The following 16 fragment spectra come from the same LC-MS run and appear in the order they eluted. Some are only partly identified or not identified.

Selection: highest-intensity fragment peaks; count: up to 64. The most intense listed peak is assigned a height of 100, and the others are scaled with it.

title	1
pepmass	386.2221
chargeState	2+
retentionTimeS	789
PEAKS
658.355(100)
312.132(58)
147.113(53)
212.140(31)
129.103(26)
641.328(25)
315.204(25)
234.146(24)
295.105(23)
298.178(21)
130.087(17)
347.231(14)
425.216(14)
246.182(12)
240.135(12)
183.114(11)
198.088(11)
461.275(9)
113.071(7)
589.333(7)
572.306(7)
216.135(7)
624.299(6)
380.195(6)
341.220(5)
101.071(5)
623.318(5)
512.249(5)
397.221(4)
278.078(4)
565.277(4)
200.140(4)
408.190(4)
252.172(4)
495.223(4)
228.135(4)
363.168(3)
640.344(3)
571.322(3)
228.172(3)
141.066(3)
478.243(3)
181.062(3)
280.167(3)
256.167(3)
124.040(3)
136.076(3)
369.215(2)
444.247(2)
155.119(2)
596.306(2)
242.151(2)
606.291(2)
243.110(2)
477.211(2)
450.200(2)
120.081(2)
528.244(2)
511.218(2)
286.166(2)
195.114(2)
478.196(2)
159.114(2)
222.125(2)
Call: KQ(-nh3)ANSIK, probability 70%; else anything else, probability 30%
Assignments: y(1)-18 (129.103); y(1)-17 (130.087); y(1) (147.113); a(2) (212.140); b(2)-18 (222.125); b(2) (240.135); y(3) (347.231); a(4) (397.221); b(4)-17 (408.190); b(4) (425.216); y(4)-17 (444.247); y(4) (461.275); b(5)-17 (495.223); b(5) (512.249)

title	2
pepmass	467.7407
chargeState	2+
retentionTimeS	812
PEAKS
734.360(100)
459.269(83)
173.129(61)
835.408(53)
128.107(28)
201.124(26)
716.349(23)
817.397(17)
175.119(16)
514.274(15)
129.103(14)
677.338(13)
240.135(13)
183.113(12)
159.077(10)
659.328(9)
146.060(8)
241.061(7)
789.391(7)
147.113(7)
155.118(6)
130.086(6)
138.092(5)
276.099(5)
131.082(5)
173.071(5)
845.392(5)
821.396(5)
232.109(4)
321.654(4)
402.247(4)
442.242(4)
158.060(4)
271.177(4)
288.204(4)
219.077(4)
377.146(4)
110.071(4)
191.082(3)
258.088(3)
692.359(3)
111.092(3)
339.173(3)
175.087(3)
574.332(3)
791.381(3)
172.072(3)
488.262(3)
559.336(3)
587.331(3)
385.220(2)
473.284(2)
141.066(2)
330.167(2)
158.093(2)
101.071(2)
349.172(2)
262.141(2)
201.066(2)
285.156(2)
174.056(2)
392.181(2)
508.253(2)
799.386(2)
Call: VTGW(diox)GNLR, probability 90%
Assignments: internal-TG-28 (131.082); internal-TG-18 (141.066); y(1)-17 (158.093); internal-TG (159.077); internal-GN (172.072); a(2) (173.129); y(1) (175.119); b(2)-18 (183.113); b(2) (201.124); b(3)-18 (240.135); y(2)-17 (271.177); internal-GW(diox) (276.099); internal-GNL (285.156); y(2) (288.204); y(5)^2 (339.173); internal-TGW(diox) (377.146); y(3)-17 (385.220); y(3) (402.247); y(4)-17 (442.242); y(4) (459.269); y(5) (677.338); y(6) (734.360); y(7)-18 (817.397); y(7) (835.408)

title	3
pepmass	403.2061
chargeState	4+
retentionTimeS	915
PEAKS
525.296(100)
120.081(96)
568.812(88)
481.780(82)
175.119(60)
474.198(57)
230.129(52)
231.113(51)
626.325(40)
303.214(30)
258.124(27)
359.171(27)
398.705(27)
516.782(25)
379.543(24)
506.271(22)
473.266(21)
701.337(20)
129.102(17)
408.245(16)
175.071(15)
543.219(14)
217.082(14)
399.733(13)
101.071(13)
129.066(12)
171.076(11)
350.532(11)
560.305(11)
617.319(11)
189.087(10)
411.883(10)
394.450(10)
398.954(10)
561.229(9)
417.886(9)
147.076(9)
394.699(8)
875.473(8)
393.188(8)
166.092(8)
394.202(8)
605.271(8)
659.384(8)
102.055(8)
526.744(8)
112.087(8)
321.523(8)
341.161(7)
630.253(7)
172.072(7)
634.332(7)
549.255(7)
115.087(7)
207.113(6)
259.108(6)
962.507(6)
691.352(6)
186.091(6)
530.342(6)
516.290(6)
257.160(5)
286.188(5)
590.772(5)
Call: QFT(-h2o)DSSFREQVKR, probability 65%; else QFTD(-h2o)SSFREQVKR, probability 20%
The fragments leave the site open.
Assignments (first sequence): a(1) (101.071); Imm-E (102.055); Imm-R-17 (112.087); Imm-F (120.081); internal-SS-28 (147.076); internal-SS (175.071); y(1) (175.119); internal-FT(-h2o) (231.113); y(4)-17^2 (257.160); b(2)-18 (258.124); b(2)-17 (259.108); y(2)-17 (286.188); y(2) (303.214); y(7)^3 (321.523); b(3)-18 (341.161); y(8)^3 (350.532); b(3) (359.171); y(9)^3 (379.543); p-18^4 (398.705); p-17^4 (398.954); y(6)-17^2 (399.733); y(6)^2 (408.245); y(10)^3 (417.886); y(7)-17^2 (473.266); b(4) (474.198); y(7)^2 (481.780); y(8)-18^2 (516.290); y(8)-17^2 (516.782); y(8)^2 (525.296); y(4) (530.342); b(5)-18 (543.219); b(5) (561.229); y(9)^2 (568.812); y(10)-18^2 (617.319); y(10)^2 (626.325); b(6)-18 (630.253); y(5) (659.384)

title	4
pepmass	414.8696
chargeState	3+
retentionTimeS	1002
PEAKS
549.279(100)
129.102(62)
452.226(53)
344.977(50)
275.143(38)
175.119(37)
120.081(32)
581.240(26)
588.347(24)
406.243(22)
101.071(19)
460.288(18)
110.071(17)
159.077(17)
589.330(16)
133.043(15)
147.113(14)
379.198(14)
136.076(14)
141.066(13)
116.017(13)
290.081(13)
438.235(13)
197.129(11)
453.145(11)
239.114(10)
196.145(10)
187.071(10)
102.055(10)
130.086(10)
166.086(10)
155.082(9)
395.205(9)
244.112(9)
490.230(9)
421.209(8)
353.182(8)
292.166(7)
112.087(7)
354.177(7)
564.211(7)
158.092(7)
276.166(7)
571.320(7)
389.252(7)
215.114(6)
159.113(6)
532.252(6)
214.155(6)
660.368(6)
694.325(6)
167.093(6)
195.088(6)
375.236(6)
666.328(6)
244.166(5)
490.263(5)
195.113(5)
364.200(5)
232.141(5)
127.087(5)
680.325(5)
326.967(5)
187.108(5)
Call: KYEC(cam)LPGYGR, probability 99%
Assignments: Imm-E (102.055); Imm-R-17 (112.087); Imm-C(cam) (133.043); Imm-Y (136.076); y(1)-17 (158.092); y(1) (175.119); y(2)-17 (215.114); y(2) (232.141); y(5)^2 (275.143); b(2) (292.166); y(3) (395.205); b(3) (421.209); y(4) (452.226); internal-YEC(cam) (453.145); y(5)-17 (532.252); y(5) (549.279); b(4)-17 (564.211); b(4) (581.240); a(5) (666.328); b(5) (694.325)

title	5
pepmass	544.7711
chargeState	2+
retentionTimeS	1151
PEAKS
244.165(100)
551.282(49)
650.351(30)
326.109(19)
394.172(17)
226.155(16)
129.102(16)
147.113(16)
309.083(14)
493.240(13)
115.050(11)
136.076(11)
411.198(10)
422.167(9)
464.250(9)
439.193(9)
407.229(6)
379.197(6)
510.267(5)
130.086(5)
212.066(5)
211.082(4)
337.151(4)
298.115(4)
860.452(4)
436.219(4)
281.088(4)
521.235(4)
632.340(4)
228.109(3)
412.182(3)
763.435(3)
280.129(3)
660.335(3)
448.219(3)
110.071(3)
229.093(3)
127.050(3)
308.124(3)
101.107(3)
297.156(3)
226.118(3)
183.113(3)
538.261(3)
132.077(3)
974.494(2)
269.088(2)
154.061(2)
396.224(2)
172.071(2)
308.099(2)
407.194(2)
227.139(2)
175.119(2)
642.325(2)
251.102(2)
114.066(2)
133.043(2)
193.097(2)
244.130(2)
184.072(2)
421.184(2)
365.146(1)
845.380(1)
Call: GGNN(-nh3)LVSGYPK, probability 75%; else anything else, probability 25%
Assignments: Imm-K (101.107); b(2) (115.050); y(1)-18 (129.102); y(1)-17 (130.086); Imm-Y (136.076); y(1) (147.113); internal-GN (172.071); b(3)-18 (211.082); b(3)-17 (212.066); internal-VSG-18 (226.118); y(2)-18 (226.155); y(2)-17 (227.139); b(3) (229.093); internal-VSG (244.130); y(2) (244.165); internal-GNN(-nh3) (269.088); a(4) (298.115); b(4)-18 (308.099); internal-SGY (308.124); b(4)-17 (309.083); b(4) (326.109); internal-VSGY (407.194); y(3) (407.229); a(5) (411.198); b(5)-18 (421.184); b(5)-17 (422.167); b(5) (439.193); y(4) (464.250); a(6) (510.267); b(6)-17 (521.235); b(6) (538.261); y(5) (551.282); y(6)-18 (632.340); y(6) (650.351); y(7) (763.435); b(9) (845.380); y(8) (860.452); y(9) (974.494)

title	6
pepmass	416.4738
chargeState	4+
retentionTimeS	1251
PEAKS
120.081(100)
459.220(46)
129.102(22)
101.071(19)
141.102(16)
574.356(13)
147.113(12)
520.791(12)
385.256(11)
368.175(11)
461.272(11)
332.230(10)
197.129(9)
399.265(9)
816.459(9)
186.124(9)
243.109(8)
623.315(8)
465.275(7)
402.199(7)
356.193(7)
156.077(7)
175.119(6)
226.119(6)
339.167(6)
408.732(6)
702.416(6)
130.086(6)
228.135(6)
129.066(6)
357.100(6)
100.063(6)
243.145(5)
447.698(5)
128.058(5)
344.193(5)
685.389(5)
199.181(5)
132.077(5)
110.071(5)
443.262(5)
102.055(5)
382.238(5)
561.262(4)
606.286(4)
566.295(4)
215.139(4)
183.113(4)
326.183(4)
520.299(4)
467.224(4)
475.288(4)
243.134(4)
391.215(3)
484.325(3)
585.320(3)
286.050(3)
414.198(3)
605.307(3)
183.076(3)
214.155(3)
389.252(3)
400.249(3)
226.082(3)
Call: (cam)-KGTDFQLNQLEGKK, probability 70%; else K(cam)GTDFQLNQLEGKK, probability 20%
The fragments leave the site open.
Assignments (first sequence): Imm-Q (101.071); Imm-E (102.055); Imm-F (120.081); y(1)-18 (129.102); y(1)-17 (130.086); y(1) (147.113); b(1) (186.124); internal-LE-28 (215.139); b(2)-17 (226.119); internal-LN (228.135); internal-NQ (243.109); internal-LE (243.134); b(2) (243.145); b(3)-18 (326.183); y(3) (332.230); b(3) (344.193); internal-QLN (356.193); y(7)^2 (408.732); y(4)-18 (443.262); b(4) (459.220); y(4) (461.272); y(8)^2 (465.275); y(9)-18^2 (520.299); y(9)-17^2 (520.791); y(5) (574.356); b(5) (606.286); y(6)-17 (685.389); y(6) (702.416); y(7) (816.459)

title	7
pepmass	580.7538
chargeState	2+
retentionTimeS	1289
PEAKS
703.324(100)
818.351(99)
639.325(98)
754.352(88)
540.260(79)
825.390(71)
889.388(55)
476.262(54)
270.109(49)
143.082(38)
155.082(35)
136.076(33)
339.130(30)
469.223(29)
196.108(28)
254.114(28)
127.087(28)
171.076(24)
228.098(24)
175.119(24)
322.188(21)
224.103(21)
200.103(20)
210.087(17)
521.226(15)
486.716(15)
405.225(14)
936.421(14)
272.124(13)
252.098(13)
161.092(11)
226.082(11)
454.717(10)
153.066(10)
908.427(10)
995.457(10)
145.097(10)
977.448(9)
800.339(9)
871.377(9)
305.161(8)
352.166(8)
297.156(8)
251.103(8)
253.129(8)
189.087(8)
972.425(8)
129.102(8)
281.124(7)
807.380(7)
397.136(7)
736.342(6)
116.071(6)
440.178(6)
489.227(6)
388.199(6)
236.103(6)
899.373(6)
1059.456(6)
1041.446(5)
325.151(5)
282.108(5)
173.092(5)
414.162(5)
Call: TST(-h2o)ADYAM(ox)FR, probability 80%; else TS(-h2o)TADYAM(ox)FR, probability 5%
The fragments leave the site open.
Assignments (first sequence): internal-T(-h2o)A-28 (127.087); Imm-Y (136.076); internal-T(-h2o)A (155.082); a(2) (161.092); b(2)-18 (171.076); y(1) (175.119); b(2) (189.087); internal-T(-h2o)AD-18 (252.098); b(3)-18 (254.114); internal-T(-h2o)AD (270.109); b(3) (272.124); y(2)-17 (305.161); y(2) (322.188); b(4)-18 (325.151); y(5)^2 (352.166); y(3)-64 (405.225); b(5)-18 (440.178); y(8)-64^2 (454.717); y(3) (469.223); y(4)-64 (476.262); y(8)^2 (486.716); y(9)-18^2 (521.226); y(4) (540.260); y(5)-64 (639.325); y(5) (703.324); y(6)-64 (754.352); y(6)-18 (800.339); y(6) (818.351); y(7)-64 (825.390); y(7)-18 (871.377); y(7) (889.388); y(8)-64 (908.427); y(8) (972.425); y(9)-64 (995.457); y(9)-18 (1041.446); y(9) (1059.456)

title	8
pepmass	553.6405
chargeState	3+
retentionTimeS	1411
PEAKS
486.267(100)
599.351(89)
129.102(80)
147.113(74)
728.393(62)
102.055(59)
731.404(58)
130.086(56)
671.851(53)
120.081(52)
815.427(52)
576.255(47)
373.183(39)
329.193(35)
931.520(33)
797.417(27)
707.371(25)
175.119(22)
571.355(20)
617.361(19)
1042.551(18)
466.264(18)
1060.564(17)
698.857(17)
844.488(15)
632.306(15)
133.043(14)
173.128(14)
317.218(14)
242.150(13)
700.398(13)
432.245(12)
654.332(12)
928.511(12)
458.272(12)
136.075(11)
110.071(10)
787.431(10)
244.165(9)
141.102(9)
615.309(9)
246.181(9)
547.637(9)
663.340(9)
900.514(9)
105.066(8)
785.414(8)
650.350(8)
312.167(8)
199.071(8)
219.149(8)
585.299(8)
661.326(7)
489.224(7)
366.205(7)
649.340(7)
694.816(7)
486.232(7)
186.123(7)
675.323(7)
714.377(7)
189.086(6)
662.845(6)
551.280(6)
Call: RSELLESLNK(cam)DAVK, probability 75%; else anything else, probability 25%
Assignments: Imm-E (102.055); y(1)-18 (129.102); y(1)-17 (130.086); y(1) (147.113); y(2) (246.181); y(3) (317.218); y(6)^2 (366.205); b(3) (373.183); y(4) (432.245); a(4) (458.272); y(8)^2 (466.264); internal-NK(cam)DA (486.232); b(4) (486.267); p-18^3 (547.637); a(5) (571.355); b(5) (599.351); y(5) (617.361); b(11)-18^2 (662.845); b(11)-17^2 (663.340); b(11)^2 (671.851); b(12)-17^2 (698.857); a(6) (700.398); b(12)^2 (707.371); y(6)-17 (714.377); b(6) (728.393); y(6) (731.404); a(7) (787.431); b(7)-18 (797.417); b(7) (815.427); y(7) (844.488); a(8) (900.514); b(8) (928.511); y(8) (931.520); b(9) (1042.551); y(9) (1060.564)

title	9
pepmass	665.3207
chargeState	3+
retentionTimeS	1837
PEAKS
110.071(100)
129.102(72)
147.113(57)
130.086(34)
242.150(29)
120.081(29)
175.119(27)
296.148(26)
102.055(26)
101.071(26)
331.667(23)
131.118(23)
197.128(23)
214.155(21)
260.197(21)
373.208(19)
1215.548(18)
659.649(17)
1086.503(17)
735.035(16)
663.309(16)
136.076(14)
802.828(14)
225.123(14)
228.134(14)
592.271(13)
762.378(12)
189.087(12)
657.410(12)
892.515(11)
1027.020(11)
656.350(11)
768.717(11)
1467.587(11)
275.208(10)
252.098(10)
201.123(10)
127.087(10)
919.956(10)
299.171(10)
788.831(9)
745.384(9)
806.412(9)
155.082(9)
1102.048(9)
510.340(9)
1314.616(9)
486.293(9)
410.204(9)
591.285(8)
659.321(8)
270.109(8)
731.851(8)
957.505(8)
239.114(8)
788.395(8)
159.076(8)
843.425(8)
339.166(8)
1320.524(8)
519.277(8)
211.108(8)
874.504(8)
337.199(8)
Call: QLTEHAVEGD(-h2o)C(cam)DFHILK, probability 20%; else QLTEHAVEGDC(cam)D(-h2o)FHILK, probability 20%; else anything else, probability 60%
The fragments leave the site open.
Assignments (first sequence): a(1) (101.071); Imm-E (102.055); Imm-H (110.071); Imm-F (120.081); y(1)-18 (129.102); y(1)-17 (130.086); y(1) (147.113); a(2) (214.155); b(2)-17 (225.123); b(2) (242.150); y(2) (260.197); b(5)-18^2 (296.148); b(6)-18^2 (331.667); y(4) (510.340); b(5)-18 (591.285); b(5)-17 (592.271); y(5) (657.410); p-18^3 (659.321); p-17^3 (659.649); b(6)-17 (663.309); b(7)-17 (762.378); b(14)-17^2 (802.828); y(9) (1086.503); y(10) (1215.548); y(11) (1314.616); b(12)-17 (1320.524); b(13)-17 (1467.587)

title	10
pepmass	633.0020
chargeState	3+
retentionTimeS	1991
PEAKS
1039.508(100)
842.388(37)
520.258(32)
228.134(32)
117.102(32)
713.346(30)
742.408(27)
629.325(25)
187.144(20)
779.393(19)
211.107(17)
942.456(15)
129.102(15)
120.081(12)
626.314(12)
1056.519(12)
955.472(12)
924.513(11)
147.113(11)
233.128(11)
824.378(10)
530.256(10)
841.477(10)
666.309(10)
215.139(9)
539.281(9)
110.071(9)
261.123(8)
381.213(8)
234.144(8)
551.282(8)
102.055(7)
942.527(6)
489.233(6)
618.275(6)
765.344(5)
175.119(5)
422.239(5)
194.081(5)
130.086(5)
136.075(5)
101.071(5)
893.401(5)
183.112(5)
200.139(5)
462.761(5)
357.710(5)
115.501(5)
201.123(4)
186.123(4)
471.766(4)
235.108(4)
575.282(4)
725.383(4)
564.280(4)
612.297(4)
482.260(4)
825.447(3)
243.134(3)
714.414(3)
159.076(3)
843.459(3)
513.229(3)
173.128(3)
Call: (cam)-SQKEVLVTIESSGTFSK, probability 55%; else SQK(cam)EVLVTIESSGTFSK, probability 10%; else SQKE(cam)VLVTIESSGTFSK, probability 5%; else anything else, probability 30%
The fragments leave the site open.
Assignments (first sequence): Imm-Q (101.071); Imm-E (102.055); Imm-F (120.081); y(1)-18 (129.102); y(1)-17 (130.086); y(1) (147.113); internal-GT (159.076); internal-VT-28 (173.128); internal-VT-18 (183.112); internal-TI-28 (187.144); internal-VT (201.123); internal-TI (215.139); y(2) (234.144); internal-FS (235.108); internal-IE (243.134); y(3) (381.213); b(8)-18^2 (462.761); b(8)^2 (471.766); y(4) (482.260); b(4)-17 (513.229); b(4) (530.256); y(5) (539.281); b(5)-17 (612.297); y(6) (626.314); b(5) (629.325); y(7) (713.346); a(6) (714.414); b(6)-17 (725.383); b(6) (742.408); y(8)-18 (824.378); b(7) (841.477); y(8) (842.388); b(8)-18 (924.513); b(8) (942.527); y(9) (955.472); y(10) (1056.519)

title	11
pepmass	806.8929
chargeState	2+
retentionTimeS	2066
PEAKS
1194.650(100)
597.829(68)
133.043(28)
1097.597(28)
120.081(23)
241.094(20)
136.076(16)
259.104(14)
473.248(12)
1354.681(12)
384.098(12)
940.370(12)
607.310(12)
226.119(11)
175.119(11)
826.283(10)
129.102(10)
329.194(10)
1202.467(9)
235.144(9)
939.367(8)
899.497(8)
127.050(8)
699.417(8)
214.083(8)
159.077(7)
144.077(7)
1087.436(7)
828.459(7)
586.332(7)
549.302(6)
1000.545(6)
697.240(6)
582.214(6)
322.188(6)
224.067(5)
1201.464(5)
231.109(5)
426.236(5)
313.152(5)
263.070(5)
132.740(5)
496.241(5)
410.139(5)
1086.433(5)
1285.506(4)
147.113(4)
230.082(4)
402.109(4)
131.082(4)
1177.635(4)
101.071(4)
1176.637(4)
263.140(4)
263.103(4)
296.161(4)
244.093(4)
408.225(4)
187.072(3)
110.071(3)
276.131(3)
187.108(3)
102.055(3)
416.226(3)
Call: (cam)-NSC(cam)PPTAELLGSPGR, probability 65%; else anything else, probability 35%
Assignments: Imm-E (102.055); Imm-C(cam) (133.043); a(1) (144.077); y(1) (175.119); a(2) (231.109); b(2)-18 (241.094); b(2) (259.104); internal-PPT (296.161); y(3) (329.194); b(3)-17 (402.109); y(4) (416.226); y(5) (473.248); internal-PPTAE (496.241); y(11)^2 (549.302); y(6) (586.332); y(12)^2 (597.829); y(7) (699.417); y(8) (828.459); y(9) (899.497); y(10) (1000.545); y(11) (1097.597); y(12)-18 (1176.637); y(12)-18 iso1 (1177.635); y(12) (1194.650); y(13) (1354.681)

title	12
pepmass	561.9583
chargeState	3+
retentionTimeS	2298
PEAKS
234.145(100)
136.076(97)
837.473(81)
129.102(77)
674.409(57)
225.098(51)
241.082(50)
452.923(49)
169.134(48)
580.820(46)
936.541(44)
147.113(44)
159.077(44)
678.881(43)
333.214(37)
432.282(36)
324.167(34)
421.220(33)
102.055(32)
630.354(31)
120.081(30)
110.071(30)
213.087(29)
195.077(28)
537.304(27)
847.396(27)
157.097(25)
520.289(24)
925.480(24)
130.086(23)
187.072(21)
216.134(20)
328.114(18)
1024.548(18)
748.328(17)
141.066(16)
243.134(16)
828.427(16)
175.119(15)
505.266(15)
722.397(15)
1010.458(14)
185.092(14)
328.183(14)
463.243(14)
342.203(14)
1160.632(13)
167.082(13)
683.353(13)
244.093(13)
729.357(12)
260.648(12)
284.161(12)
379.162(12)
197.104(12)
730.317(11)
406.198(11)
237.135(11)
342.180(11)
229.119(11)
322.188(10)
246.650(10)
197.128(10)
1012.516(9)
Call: EE(-h2o)SPVSHVYLEVVSK, probability 40%; else E(-h2o)ESPVSHVYLEVVSK, probability 40%; else anything else, probability 20%
The fragments leave the site open.
Assignments (first sequence): a(1) (102.055); Imm-H (110.071); y(1)-18 (129.102); y(1)-17 (130.086); Imm-Y (136.076); y(1) (147.113); internal-SP-28 (157.097); internal-SP-18 (167.082); internal-PV-28 (169.134); internal-SP (185.092); internal-SH-28 (197.104); internal-PV (197.128); a(2) (213.087); y(2)-18 (216.134); internal-SH (225.098); internal-EV (229.119); y(2) (234.145); internal-HV (237.135); b(2) (241.082); internal-LE (243.134); internal-SPV (284.161); internal-VSH (324.167); b(3) (328.114); y(3) (333.214); internal-LEV (342.203); internal-YLE (406.198); internal-PVSH (421.220); y(4) (432.282); y(12)^3 (452.923); internal-VYLE (505.266); internal-PVSHV (520.289); y(9)^2 (537.304); y(10)^2 (580.820); y(11)^2 (630.354); y(6) (674.409); y(12)^2 (678.881); internal-PVSHVY (683.353); y(13)^2 (722.397); b(7)-18 (730.317); b(7) (748.328); y(7) (837.473); b(8) (847.396); y(8) (936.541); b(9) (1010.458); y(10) (1160.632)

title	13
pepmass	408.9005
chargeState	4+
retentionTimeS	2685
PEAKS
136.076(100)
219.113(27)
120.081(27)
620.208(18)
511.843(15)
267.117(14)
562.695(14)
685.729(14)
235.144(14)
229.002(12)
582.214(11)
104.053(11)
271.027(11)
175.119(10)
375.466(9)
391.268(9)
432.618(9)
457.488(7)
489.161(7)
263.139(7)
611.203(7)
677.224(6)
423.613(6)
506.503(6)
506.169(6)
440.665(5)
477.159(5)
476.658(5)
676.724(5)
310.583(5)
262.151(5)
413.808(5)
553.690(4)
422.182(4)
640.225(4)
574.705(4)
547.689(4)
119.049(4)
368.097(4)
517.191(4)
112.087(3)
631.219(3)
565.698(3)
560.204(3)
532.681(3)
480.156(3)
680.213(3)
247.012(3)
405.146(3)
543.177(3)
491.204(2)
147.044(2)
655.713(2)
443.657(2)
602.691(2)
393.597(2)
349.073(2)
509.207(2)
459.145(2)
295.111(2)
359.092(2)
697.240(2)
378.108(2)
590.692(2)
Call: VYMDFLEDC(cam)C(cam)SR and a calcium ion in place of two protons (+37.947 Da), position not fixed by the fragments, probability 90%
Assignments: Imm-M (104.053); Imm-R-17 (112.087); Imm-F (120.081); Imm-Y (136.076); y(1) (175.119); a(2) (235.144); y(2) (262.151); b(2) (263.139); internal-YM-28 (267.117); internal-YM (295.111); y(5)-18^2 (359.092); y(5)^2 (368.097); y(3) (422.182); y(6)-18^2 (423.613); y(6)^2 (432.618); y(7)-18^2 (480.156); y(7)^2 (489.161); b(4) (509.207); internal-FLED(ca) (543.177); y(8)-18^2 (553.690); y(8)^2 (562.695); y(4) (582.214); y(9)-18^2 (611.203); y(9)^2 (620.208); y(10)-18^2 (676.724); y(10)-18^2 iso1 (677.224); y(10)^2 (685.729)

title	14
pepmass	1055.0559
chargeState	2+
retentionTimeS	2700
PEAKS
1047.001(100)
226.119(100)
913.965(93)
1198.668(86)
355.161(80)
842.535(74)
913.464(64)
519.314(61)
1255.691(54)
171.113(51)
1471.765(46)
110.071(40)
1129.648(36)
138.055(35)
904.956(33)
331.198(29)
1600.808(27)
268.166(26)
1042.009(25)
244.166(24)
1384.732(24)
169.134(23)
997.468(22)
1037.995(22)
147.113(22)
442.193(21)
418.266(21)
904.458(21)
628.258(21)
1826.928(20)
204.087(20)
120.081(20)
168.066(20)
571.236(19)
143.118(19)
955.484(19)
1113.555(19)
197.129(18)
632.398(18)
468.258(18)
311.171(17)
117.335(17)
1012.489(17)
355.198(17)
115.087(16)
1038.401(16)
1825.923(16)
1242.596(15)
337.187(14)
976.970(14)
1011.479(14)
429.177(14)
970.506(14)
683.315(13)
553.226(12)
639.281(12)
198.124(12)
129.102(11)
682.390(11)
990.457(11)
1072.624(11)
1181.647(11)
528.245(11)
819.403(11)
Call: AVLPQESEGS(-h2o)GTEPLITGTLK, probability 90%
Assignments: y(1)-18 (129.102); a(2) (143.118); y(1) (147.113); b(2) (171.113); internal-PQE (355.161); y(4) (418.266); internal-PQES (442.193); y(5) (519.314); internal-PQESE (571.236); internal-PQESEG (628.258); y(6) (632.398); y(8) (842.535); y(18)-18^2 (904.458); y(18)-17^2 (904.956); y(18)^2 (913.464); y(18)^2 iso1 (913.965); y(10) (1072.624); y(11) (1129.648); y(12)-17 (1181.647); y(12) (1198.668); y(13) (1255.691); y(14) (1384.732); y(15) (1471.765); y(16) (1600.808); y(18) (1825.923); y(18) iso1 (1826.928)

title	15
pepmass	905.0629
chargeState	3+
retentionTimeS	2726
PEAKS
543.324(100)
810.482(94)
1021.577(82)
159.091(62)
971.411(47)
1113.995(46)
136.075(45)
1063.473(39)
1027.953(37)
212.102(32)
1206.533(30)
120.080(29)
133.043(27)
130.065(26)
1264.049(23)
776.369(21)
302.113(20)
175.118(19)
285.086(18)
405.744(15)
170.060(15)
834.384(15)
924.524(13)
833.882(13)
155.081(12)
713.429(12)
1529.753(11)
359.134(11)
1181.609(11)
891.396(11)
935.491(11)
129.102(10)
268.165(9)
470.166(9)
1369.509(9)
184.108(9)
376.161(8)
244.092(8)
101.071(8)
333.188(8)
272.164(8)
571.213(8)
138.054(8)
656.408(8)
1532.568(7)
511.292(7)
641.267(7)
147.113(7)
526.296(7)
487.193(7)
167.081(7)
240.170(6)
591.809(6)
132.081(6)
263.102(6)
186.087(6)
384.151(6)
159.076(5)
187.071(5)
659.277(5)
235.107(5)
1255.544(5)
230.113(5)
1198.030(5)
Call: WDGQTAIC(cam)DDGAGYC(cam)PNPGIPIGTR with a sodium ion in place of a proton (+21.982 Da) (unlocalised), probability 90%
Assignments: Imm-Q (101.071); Imm-C(cam) (133.043); Imm-Y (136.075); internal-PG (155.081); internal-GT (159.076); Imm-W (159.091); y(1) (175.118); internal-PN-28 (184.108); internal-GQ (186.087); internal-PN (212.102); internal-QT (230.113); internal-PGI (268.165); y(5)^2 (272.164); b(2) (302.113); y(3) (333.188); b(3) (359.134); y(8)^2 (405.744); b(4)-17 (470.166); b(4) (487.193); y(10)^2 (511.292); y(5)-17 (526.296); y(5) (543.324); b(5)-17 (571.213); b(6)-18 (641.267); y(6) (656.408); b(6) (659.277); y(7) (713.429); y(8) (810.482); y(16)^2 (833.882); y(16)^2 iso1 (834.384); y(17)^2 (891.396); y(9) (924.524); y(18)^2 (971.411); y(10) (1021.577); y(19)^2 (1027.953); y(20)^2 (1063.473); y(21)^2 (1113.995); y(11) (1181.609); y(23)-17^2 (1198.030); y(23)^2 (1206.533); y(24)-17^2 (1255.544); y(24)^2 (1264.049); b(13) (1369.509); y(15) (1529.753); b(14) (1532.568)

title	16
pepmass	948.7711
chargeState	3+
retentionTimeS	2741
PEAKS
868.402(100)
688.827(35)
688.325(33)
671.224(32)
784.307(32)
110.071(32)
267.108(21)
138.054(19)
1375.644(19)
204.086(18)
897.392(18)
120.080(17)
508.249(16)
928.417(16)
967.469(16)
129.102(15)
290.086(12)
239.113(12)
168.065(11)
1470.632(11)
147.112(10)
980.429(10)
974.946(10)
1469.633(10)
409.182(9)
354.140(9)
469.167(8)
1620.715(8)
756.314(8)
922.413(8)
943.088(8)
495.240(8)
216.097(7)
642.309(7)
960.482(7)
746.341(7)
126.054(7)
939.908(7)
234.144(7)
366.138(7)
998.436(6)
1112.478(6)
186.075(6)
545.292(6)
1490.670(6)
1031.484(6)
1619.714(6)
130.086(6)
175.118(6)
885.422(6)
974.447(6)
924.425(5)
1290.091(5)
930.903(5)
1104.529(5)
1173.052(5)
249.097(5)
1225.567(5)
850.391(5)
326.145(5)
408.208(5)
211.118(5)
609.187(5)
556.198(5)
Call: (fo)-THSDSDILTNIEDPSSHVPEFSSSSK, probability 80%; else T(fo)HSDSDILTNIEDPSSHVPEFSSSSK, probability 5%
The fragments leave the site open.
Assignments (first sequence): Imm-H (110.071); Imm-F (120.080); y(1)-18 (129.102); y(1)-17 (130.086); y(1) (147.112); internal-TN (216.097); y(2) (234.144); a(2) (239.113); b(2)-18 (249.097); b(2) (267.108); a(3) (326.145); b(3) (354.140); y(4) (408.208); internal-PSSH (409.182); b(4) (469.167); y(5) (495.240); internal-PSSHV (508.249); b(5) (556.198); y(6) (642.309); b(6) (671.224); y(13)^2 (688.325); y(13)^2 iso1 (688.827); a(7) (756.314); b(7) (784.307); y(8)-18 (850.391); y(8) (868.402); b(8) (897.392); b(17)-17^2 (930.903); p-17^3 (943.088); y(9) (967.469); y(18)^2 (974.447); y(18)^2 iso1 (974.946); b(9)-18 (980.429); b(9) (998.436); y(10) (1104.529); b(10) (1112.478); b(11) (1225.567); y(13) (1375.644); b(13) (1469.633); b(13) iso1 (1470.632); y(14) (1490.670); y(15) (1619.714); y(15) iso1 (1620.715)

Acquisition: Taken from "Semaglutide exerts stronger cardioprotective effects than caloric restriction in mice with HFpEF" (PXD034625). The sample under study is from Mus musculus. Aged female mice were fed a high-fat diet with angiotensin II infusion to model HFpEF, then treated with semaglutide, vehicle or pair feeding, and compared with chow controls. Left ventricle and plasma proteomes were measured. Sample conditions: material: blood plasma. Proteins were digested with trypsin. The method of fragmentation was HCD.